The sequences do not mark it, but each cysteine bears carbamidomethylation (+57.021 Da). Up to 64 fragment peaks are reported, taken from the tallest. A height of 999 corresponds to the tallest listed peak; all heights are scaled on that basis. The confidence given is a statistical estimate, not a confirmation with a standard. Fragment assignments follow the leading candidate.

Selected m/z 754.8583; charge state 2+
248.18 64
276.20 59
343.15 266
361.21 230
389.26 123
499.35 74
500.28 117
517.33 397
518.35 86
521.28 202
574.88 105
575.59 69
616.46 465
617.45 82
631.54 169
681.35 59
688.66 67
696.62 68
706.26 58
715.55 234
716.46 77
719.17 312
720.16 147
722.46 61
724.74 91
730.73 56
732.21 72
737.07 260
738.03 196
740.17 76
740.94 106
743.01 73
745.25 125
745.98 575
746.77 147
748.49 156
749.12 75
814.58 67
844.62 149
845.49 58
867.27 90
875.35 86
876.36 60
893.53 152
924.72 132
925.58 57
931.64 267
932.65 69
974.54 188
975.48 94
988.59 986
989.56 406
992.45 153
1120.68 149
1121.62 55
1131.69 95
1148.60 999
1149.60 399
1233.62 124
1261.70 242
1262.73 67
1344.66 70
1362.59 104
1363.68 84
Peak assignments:
* 276.20 = y2 +EK
* 389.26 = y3 +L
* 517.33 = y4 +Q
* 616.46 = y5 +V
* 715.55 = y6 +V
* 844.62 = y7 +E
* 931.64 = y8 +S
* 988.59 = y9 +G
* 1148.60 = y10 +C
* 574.88 = y10++
* 1261.70 = y11 +I
* 631.54 = y11++
* 248.18 = b2 +CS
* 361.21 = b3 +I
* 521.28 = b4 +C
* 893.53 = b8
* 992.45 = b9 +V
* 1120.68 = b10 +Q
* 1233.62 = b11 +L
* 1362.59 = b12 +E
* 499.35 = y4-H2O
* 500.28 = y4-NH3
* 1131.69 = y10-NH3
* 343.15 = b3-H2O
* 875.35 = b8-H2O
* 974.54 = b9-H2O
* 1344.66 = b12-H2O
* 745.98 = p-H2O++
* 518.35 = y4 isotope
* 617.45 = y5 isotope
* 716.46 = y6 isotope
* 845.49 = y7 isotope
* 876.36 = b8-H2O isotope
* 932.65 = y8 isotope
* 975.48 = b9-H2O isotope
* 989.56 = y9 isotope
* 1121.62 = b10 isotope
* 1149.60 = y10 isotope
* 1262.73 = y11 isotope
* 1363.68 = b12 isotope
Suggested sequence: CSICGSEVVQLEK
Confidence in the match: 99%
Mods: only the fixed ones
Formula: C61H105N17O23S2
Precursor mass error: +0.7 ppm
Backbone bonds with an ion: 11 of 12
Source protein: Leucine--tRNA ligase (leuS, A0ABT5UUW2)
Neutral mass: 1507.702 Da
Order taken from the database: C1-S2

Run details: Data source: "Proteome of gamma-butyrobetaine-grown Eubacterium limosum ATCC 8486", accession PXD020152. Species of origin: Eubacterium limosum. Proteome of Eubacterium limosum grown on gamma-butyrobetaine to identify enzymes for its demethylation. Four biological replicate cultures were analyzed; comparison to lactate-grown cells comes from earlier datasets. Sample conditions: strain: ATCC 8486; genome: CP019962.1; material: cells; treatment: gamma-butyrobetaine as growth substrate; dose: 50 mM; medium: defined anaerobic low salt medium. Proteolysis: trypsin. The mass spectrometer used for acquisition was Orbitrap Fusion. Fragment masses are of low resolution, good to about 0.5 m/z.